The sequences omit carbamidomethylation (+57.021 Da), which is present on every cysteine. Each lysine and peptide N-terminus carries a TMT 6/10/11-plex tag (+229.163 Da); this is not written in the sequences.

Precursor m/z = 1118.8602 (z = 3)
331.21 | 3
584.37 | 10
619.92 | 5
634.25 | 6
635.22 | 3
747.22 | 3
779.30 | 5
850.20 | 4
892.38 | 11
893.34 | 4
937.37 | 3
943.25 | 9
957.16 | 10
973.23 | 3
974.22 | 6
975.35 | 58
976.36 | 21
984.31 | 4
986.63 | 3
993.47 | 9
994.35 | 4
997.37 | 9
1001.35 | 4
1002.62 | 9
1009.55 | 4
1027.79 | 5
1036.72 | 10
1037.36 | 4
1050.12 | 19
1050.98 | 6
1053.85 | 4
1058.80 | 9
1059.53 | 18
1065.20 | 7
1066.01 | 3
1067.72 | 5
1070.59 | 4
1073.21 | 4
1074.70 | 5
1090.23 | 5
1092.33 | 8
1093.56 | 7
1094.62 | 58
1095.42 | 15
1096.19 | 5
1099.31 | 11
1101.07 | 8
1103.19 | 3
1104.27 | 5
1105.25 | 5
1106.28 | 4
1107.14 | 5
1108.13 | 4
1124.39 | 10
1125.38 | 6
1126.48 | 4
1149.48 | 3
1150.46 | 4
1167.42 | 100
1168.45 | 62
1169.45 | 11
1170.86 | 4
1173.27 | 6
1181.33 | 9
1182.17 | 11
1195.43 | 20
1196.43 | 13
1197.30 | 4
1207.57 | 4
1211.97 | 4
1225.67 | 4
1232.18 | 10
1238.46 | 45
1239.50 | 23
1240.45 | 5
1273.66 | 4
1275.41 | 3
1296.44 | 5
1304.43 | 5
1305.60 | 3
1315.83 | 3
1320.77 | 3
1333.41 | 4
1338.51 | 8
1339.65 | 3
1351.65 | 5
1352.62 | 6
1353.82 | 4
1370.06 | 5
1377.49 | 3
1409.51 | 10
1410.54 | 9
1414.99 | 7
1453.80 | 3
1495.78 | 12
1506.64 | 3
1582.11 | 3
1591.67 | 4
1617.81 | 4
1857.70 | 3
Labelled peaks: y6 (634.25), y7 (747.22), y9 (1070.59), y10 (1167.42), y11 (1238.46), y12 (1351.65), y21^2+ (1181.33), y22^2+ (1232.18), b1 (331.21), b5 (779.30), b6 (892.38), b7 (993.47), b10 (1338.51), b11 (1409.51), b16^2+ (1002.62), b17^2+ (1058.80), b18^2+ (1094.62), y10-18 (1149.48), y10-17 (1150.46), b7-18 (975.35), b17-18^2+ (1050.12), y10^2+ or b4-98 (584.37), y20-17^2+ or y20-18^2+ (1124.39), y6 isotope (635.22), b7-18 isotope (976.36), b7 isotope (994.35), y10 isotope (1168.45), y11 isotope (1239.50), b10 isotope (1339.65), b11 isotope (1410.54)
Likeliest peptide: TPSS(+79.97)PLTPTFASSM(+15.99)CLLAPCYLTGDSVR
Conf.: leaning
Runners-up: TPS(+79.97)SPLTPTFASSM(+15.99)CLLAPCYLTGDSVR (doubtful)
Organism: Homo sapiens; Measured neutral mass: 3353.559 Da

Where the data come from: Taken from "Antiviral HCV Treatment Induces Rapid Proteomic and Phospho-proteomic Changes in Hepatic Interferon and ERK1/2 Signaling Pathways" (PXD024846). Organism(s): Homo sapiens. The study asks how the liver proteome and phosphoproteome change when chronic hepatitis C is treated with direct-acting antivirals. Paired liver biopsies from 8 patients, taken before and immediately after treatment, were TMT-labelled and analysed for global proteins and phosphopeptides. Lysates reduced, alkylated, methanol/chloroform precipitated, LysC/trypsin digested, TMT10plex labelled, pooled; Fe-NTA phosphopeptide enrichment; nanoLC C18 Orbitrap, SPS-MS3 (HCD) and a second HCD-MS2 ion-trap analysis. Sample details: material: liver biopsy; clinical group: chronic hepatitis C virus infection; treatment: before and after direct-acting antiviral therapy mixed in TMT plex. The data come from Orbitrap Fusion. Expect fragment mass errors of up to 0.5 m/z.